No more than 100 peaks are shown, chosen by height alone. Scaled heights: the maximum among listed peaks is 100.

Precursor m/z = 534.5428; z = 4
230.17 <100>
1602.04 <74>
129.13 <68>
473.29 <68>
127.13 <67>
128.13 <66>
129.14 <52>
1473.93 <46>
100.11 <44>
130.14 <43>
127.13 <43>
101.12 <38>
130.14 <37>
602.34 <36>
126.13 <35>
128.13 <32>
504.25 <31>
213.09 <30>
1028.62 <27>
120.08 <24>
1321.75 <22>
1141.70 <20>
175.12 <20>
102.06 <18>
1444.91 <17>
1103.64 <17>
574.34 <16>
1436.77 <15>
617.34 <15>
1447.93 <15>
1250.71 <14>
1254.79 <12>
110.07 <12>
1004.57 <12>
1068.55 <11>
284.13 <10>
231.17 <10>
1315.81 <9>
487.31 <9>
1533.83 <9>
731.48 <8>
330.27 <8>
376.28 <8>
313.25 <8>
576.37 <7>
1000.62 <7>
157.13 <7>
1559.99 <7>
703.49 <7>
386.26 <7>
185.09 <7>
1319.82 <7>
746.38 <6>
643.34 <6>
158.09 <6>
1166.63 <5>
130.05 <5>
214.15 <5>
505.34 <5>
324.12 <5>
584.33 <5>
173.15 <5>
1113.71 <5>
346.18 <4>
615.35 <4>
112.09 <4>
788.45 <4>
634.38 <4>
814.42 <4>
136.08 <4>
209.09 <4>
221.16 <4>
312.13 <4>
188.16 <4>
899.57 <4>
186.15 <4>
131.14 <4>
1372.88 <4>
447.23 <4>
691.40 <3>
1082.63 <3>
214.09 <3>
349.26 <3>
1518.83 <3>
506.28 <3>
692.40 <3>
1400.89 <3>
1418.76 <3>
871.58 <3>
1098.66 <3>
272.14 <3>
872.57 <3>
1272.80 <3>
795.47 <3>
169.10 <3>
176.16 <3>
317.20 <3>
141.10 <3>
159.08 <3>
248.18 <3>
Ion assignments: y1 +R (175.12), y3 +GN (346.18), y4 +T (447.23), y5 +G (504.25), y6 +L (617.34), y7 +E (746.38), y8 +K(+229.16) (1103.64), y9 +F (1250.71), y10 +A (1321.75), y11 +D (1436.77), y12 +P (1533.83), b2 +(+229.16)-KD (473.29), b3 +E (602.34), b5 +PD (814.42), b9 (1518.83), y1-NH3 (158.09), y2-NH3 (272.14), y11-H2O (1418.76), b3-H2O (584.33), a1 (330.27), a3 (574.34), internal PDA (284.13), internal AFK(+229.16) (576.37), internal FK(+229.16)E (634.38), internal DAFK(+229.16) (691.40), internal PDAFK(+229.16) (788.45), imm. E (102.06), imm. R-NH3 (112.09), imm. F (120.08), tag ion (230.17), reporter ion (126.13), reporter ion (127.13), reporter ion (127.13), reporter ion (128.13), reporter ion (128.13), reporter ion (129.13), reporter ion (129.14), reporter ion (130.14), reporter ion (130.14), reporter ion (131.14), tag ion 13C (231.17), internal DAFK(+229.16) 13C (692.40)
Best hit: (+229.16)-KDEPDAFK(+229.16)ELGTGNR
Estimated confidence: fair, 65%
Competing matches: K(+229.16)DEPDAFK(+229.16)ELGTGNR (speculative, 35%)
Localization is not certain.
Protein's organism: Homo sapiens
Measured neutral mass: 2134.142 Da

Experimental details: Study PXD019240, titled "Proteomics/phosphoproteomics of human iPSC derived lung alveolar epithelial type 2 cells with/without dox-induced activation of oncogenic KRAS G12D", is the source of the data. Species sampled: Homo sapiens. Sample conditions: strain: iPSC line with NKX2-1 GFP and SFTPC tdTomato reporters; material: iPSC-derived alveolar epithelial type 2 cells; genotype: doxycycline-inducible KRAS G12D in AAVS1; extract: whole proteome; tmt mix: doxycycline vs vehicle. Proteins were subjected to digestion with trypsin. Run on Q Exactive HF-X. The peak lists were processed by MaxQuant, which moves fragments of known charge to their 1+ m/z.